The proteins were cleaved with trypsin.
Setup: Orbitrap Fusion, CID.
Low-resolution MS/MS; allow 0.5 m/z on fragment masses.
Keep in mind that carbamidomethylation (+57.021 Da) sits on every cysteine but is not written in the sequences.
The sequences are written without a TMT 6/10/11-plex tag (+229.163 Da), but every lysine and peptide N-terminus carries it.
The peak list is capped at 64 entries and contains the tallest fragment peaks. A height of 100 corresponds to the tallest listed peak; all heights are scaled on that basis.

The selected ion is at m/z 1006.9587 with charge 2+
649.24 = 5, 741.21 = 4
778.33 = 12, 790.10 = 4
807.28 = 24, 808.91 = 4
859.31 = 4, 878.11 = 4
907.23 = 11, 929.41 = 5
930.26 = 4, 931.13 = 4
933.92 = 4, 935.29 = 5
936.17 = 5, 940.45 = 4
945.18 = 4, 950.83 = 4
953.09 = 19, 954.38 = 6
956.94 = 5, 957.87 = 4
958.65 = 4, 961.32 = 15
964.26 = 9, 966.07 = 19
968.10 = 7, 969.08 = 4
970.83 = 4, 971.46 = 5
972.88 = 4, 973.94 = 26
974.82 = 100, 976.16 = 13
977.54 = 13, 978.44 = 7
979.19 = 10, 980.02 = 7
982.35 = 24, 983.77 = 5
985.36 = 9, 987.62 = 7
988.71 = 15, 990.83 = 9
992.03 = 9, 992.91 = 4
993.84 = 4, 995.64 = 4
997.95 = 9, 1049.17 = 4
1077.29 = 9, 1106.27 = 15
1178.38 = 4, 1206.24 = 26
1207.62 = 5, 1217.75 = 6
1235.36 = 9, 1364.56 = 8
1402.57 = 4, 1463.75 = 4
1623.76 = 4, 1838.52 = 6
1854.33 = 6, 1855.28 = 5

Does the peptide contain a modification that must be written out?
No modification to report.

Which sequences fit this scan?
CCVEEGLEPVCFER (0.99)

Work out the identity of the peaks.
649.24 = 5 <b3>, 741.21 = 4 <n/a>
778.33 = 12 <b4>, 790.10 = 4 <n/a>
807.28 = 24 <y6>, 808.91 = 4 <n/a>
859.31 = 4 <n/a>, 878.11 = 4 <n/a>
907.23 = 11 <b5>, 929.41 = 5 <n/a>
930.26 = 4 <n/a>, 931.13 = 4 <n/a>
933.92 = 4 <n/a>, 935.29 = 5 <n/a>
936.17 = 5 <n/a>, 940.45 = 4 <n/a>
945.18 = 4 <n/a>, 950.83 = 4 <n/a>
953.09 = 19 <n/a>, 954.38 = 6 <n/a>
956.94 = 5 <n/a>, 957.87 = 4 <n/a>
958.65 = 4 <n/a>, 961.32 = 15 <n/a>
964.26 = 9 <b6>, 966.07 = 19 <n/a>
968.10 = 7 <n/a>, 969.08 = 4 <n/a>
970.83 = 4 <n/a>, 971.46 = 5 <n/a>
972.88 = 4 <n/a>, 973.94 = 26 <n/a>
974.82 = 100 <n/a>, 976.16 = 13 <n/a>
977.54 = 13 <n/a>, 978.44 = 7 <n/a>
979.19 = 10 <n/a>, 980.02 = 7 <n/a>
982.35 = 24 <n/a>, 983.77 = 5 <n/a>
985.36 = 9 <n/a>, 987.62 = 7 <n/a>
988.71 = 15 <n/a>, 990.83 = 9 <n/a>
992.03 = 9 <n/a>, 992.91 = 4 <n/a>
993.84 = 4 <n/a>, 995.64 = 4 <n/a>
997.95 = 9 <precursor-H2O++>, 1049.17 = 4 <n/a>
1077.29 = 9 <b7>, 1106.27 = 15 <y9>
1178.38 = 4 <a8>, 1206.24 = 26 <b8>
1207.62 = 5 <n/a>, 1217.75 = 6 <n/a>
1235.36 = 9 <y10>, 1364.56 = 8 <y11>
1402.57 = 4 <b10>, 1463.75 = 4 <n/a>
1623.76 = 4 <y13>, 1838.52 = 6 <b13>
1854.33 = 6 <n/a>, 1855.28 = 5 <n/a>